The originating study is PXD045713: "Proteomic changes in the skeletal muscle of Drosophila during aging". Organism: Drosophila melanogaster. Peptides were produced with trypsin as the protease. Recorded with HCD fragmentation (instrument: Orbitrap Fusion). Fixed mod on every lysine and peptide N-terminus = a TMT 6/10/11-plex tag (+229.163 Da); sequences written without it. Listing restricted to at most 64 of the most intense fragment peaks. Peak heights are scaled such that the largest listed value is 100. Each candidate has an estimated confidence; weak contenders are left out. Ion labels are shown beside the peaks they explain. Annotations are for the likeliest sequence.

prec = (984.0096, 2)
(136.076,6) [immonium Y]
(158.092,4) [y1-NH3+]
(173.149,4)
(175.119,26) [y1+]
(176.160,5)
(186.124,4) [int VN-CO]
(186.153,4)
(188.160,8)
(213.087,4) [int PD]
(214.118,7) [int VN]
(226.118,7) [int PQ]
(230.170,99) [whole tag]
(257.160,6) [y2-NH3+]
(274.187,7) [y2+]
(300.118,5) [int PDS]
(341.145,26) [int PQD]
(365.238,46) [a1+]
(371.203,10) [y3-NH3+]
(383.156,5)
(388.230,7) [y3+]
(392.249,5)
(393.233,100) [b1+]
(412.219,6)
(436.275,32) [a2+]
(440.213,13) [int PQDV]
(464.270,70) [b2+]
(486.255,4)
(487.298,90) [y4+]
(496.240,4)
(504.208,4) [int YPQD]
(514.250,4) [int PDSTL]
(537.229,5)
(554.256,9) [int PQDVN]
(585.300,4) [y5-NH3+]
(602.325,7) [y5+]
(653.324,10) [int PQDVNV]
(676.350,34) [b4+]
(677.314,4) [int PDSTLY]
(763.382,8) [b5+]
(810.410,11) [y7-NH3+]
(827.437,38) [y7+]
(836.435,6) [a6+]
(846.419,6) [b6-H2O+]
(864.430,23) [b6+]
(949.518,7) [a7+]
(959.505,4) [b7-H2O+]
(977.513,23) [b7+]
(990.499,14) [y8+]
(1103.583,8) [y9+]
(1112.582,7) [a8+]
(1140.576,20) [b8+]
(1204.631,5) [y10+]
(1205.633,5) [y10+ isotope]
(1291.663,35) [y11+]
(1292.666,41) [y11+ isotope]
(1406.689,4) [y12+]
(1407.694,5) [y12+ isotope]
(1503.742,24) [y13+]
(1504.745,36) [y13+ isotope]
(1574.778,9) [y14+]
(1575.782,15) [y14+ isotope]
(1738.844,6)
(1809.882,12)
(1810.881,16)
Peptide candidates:
1. YAPDSTLYPQDVNVR (prob. 0.99)
Chemical formula: C85[13C]4H136N21[15N]O28
Monoisotopic mass: 1965.9999 Da
Precursor error: +2.4 ppm
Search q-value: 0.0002
Protein match: GST-containing FLYWCH zinc-finger protein (gfzf, Q6NP69)
Residues: 887-901
Species: Drosophila melanogaster
Observed mass: 1966.005 Da
Order taken from the database: P9-Q10